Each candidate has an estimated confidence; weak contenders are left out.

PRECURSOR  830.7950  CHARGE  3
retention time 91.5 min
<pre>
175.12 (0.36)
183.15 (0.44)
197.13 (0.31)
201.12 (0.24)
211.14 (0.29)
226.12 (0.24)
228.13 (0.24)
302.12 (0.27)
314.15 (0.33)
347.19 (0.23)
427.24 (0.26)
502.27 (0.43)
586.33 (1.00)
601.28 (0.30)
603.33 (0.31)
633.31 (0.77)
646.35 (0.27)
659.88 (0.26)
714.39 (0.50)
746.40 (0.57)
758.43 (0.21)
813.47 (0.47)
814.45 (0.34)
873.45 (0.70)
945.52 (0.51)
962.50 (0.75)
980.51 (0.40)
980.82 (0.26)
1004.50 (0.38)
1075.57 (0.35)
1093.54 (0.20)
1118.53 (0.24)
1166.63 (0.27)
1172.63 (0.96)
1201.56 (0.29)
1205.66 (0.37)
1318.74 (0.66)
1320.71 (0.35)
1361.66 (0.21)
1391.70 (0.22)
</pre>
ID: LKDALLDHDLALPLCLLMAQQR - 0.90
Modified residues: none
Theoretical neutral mass: 2489.3498 Da
Precursor mass error: +5.4 ppm
Share of listed intensity explained: 38%
Marked peaks: 1172.63 y10, 633.31 y5, 962.50 y8, 1318.74 b12, 746.40 y6, 502.27 y4, 1205.66 b11, 175.12 y1, 314.15 int(PLC), 603.33 b11++, 427.24 int(LPLC), 659.88 b12++

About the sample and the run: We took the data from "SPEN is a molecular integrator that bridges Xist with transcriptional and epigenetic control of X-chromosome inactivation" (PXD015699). Taxonomy: Mus musculus. Sample details: material: nuclear extract; extract: GFP-trap immunoprecipitate. Proteolytic enzyme: trypsin. The mass spectrometer used was Q Exactive HF-X, with HCD as the fragmentation method.